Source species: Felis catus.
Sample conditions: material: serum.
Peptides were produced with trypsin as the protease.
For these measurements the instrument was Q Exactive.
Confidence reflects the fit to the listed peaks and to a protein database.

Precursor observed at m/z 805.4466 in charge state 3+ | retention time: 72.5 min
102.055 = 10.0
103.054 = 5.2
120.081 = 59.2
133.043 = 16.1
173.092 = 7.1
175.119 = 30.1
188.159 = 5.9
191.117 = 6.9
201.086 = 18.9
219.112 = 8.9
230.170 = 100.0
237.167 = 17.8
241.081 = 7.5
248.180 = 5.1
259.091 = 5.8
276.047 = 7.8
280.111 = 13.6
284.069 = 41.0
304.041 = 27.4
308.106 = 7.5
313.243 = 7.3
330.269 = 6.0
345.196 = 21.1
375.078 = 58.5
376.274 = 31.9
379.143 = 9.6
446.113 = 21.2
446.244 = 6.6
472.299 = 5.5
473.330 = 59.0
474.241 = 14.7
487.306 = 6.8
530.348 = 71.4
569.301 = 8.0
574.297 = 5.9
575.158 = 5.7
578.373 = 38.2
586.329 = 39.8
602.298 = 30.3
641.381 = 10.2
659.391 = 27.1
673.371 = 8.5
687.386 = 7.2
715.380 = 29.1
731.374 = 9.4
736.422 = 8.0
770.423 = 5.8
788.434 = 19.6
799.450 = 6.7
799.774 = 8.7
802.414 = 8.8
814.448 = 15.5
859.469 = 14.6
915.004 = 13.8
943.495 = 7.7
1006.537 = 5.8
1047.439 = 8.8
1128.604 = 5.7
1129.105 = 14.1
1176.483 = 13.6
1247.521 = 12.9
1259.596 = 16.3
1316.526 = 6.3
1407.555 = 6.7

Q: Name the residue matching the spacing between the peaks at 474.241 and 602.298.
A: Gap: 128.057 | Match: glutamine (Q) | Residue mass: 128.059

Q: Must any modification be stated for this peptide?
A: The answer is yes: a TMT 6/10/11-plex tag on the N-terminus and a TMT 6/10/11-plex tag on K13.

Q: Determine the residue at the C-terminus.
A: R, arginine.

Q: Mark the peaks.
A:
175.12	y1
586.33	y6
472.30	y7 2+
578.37	y9 2+
736.42	y13 2+
345.20	b1
474.24	b2
602.30	b3
715.38	b4
814.45	b5
943.50	b6
1259.60	b10
915.00	b13 2+
569.30	y6-NH3
446.24	a2
574.30	a3
687.39	a4
799.45	parent-H2O 3+
799.77	parent-NH3 3+
102.06	immonium E
230.17	tag ion

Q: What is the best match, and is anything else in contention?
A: [TMT6plex]-DEQLVESGGDLVK[TMT6plex]PGGSLR - 99%